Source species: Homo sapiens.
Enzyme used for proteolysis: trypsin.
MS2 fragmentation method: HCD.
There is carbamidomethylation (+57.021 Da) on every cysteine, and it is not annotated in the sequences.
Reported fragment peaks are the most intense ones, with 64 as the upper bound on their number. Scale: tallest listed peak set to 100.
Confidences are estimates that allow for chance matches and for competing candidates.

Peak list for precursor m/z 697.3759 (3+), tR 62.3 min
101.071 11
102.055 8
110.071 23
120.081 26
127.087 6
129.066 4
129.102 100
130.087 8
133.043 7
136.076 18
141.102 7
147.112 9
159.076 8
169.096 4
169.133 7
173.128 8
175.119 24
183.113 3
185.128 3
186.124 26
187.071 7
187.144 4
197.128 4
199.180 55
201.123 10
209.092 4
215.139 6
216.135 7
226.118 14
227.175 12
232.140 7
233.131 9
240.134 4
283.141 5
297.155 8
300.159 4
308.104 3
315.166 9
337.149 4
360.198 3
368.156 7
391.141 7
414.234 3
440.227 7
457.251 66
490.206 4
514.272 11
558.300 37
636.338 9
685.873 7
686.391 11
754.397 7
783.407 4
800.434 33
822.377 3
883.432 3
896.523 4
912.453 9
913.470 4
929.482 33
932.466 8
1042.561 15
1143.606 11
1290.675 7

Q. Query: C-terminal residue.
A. Arginine, symbol R.

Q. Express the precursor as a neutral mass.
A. 2089.106 Da, from (m/z − 1.00728) × 3.

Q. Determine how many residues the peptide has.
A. A total of 18 residues.

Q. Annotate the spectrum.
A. 457.251 (y4) | 199.180 (a2) | 558.300 (y5) | 800.434 (b7) | 929.482 (y8) | 120.081 (imm. F) | 186.124 (internal GK) | 175.119 (y1) | 1042.561 (y9) | 226.118 (internal PQ) | 227.175 (b2) | 101.071 (imm. Q) | 1143.606 (y10) | 686.391 (y6) | 315.166 (internal GKE) | 912.453 (y8-NH3) | 932.466 (y16++) | 297.155 (internal GKE-H2O) | 102.055 (imm. E) | 440.227 (y4-NH3) | 232.140 (y2) | 133.043 (imm. C(cam)) | 1290.675 (b11) | 215.139 (internal TI) | 283.141 (internal PQG) | 187.144 (internal TI-CO) | 197.128 (internal TI-H2O) | 783.407 (b7-NH3) | 308.104 (internal CF) | 414.234 (internal GKEV) | 360.198 (y3)

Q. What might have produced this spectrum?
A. LIGKEVCFTIENKTPQGR
ID confidence: confident, 99%
Also possible: none close

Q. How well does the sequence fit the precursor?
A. The calculated m/z equals 697.3736; accordingly, the error equals +3.3 ppm.

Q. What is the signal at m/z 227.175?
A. That's b2 at m/z 227.175, in other words the first 2 residues (LI), charge 1+.